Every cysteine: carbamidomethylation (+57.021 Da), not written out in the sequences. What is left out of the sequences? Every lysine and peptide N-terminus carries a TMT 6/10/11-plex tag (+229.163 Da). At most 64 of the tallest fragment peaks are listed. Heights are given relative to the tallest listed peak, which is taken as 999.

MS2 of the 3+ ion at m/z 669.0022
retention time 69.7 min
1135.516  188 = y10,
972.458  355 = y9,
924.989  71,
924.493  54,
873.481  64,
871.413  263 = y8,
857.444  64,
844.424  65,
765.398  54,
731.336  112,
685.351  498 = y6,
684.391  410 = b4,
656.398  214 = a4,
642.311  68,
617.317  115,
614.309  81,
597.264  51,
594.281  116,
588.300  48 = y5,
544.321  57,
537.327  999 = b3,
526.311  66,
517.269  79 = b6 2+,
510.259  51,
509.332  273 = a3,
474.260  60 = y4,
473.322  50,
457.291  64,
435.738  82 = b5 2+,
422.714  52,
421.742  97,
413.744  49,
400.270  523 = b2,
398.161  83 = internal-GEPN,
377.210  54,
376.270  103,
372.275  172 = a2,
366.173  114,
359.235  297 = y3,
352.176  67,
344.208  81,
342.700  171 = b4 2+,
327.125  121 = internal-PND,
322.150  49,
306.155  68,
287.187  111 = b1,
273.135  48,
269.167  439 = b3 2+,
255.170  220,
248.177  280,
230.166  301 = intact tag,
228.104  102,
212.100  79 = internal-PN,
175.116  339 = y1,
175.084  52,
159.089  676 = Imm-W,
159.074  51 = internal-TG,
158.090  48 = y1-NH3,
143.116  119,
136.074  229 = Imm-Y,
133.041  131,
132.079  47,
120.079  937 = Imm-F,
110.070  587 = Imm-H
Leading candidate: GLHFWYTGEPNDALR (99%)
Formula: C90[13C]4H134N23[15N]O25; Theoretical neutral mass: 2004.0057 Da; Precursor error: -10.4 ppm; Bond coverage: 12 of 14; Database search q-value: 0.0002; Source protein: Tetratricopeptide repeat protein 21B (Ttc21b, Q0HA38); Taxon: Mus musculus; Measured neutral mass: 2003.985 Da

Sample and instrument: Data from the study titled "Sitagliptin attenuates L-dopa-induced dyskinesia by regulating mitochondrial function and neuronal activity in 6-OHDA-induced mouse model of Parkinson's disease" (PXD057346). Organism of origin: Mus musculus. Experimental condition: run type: fraction series; material: striatum; mixed conditions: vehicle + L-dopa and sitagliptin + L-dopa; fraction: fraction 09. Enzymatic digestion was performed using trypsin. Fragmentation: HCD; instrument: Orbitrap Exploris 240.